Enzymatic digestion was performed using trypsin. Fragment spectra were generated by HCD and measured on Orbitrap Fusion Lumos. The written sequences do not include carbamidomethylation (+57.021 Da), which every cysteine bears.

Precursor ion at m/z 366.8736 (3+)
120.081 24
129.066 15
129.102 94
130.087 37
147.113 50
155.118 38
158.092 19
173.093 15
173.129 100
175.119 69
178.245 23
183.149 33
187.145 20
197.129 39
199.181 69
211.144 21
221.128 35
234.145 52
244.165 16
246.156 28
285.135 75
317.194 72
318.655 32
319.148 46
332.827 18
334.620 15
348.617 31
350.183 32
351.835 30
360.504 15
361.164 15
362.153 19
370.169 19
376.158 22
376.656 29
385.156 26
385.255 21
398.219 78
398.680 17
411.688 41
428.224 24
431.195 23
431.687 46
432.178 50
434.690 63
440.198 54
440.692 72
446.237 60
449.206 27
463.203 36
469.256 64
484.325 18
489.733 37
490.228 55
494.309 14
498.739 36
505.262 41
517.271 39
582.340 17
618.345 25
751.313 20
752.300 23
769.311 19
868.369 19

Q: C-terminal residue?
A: Arginine (R)

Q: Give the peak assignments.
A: 175.119 -> y1 +R | 246.156 -> y2 +A | 317.194 -> y3 +A | 446.237 -> y4 +E | 517.271 -> y5 +A | 285.135 -> b2 +FH | 398.219 -> b3 +L | 469.256 -> b4 +A | 582.340 -> b5 +I | 158.092 -> y1-NH3 | 428.224 -> y4-H2O | 120.081 -> immonium F

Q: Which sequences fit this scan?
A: FHLAIAEAAR
How sure: 0.99

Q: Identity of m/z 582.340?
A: The ion observed at m/z 582.340 is b5. It represents the first 5 residues (FHLAI), charge 1+.

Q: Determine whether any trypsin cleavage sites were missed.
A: No missed sites.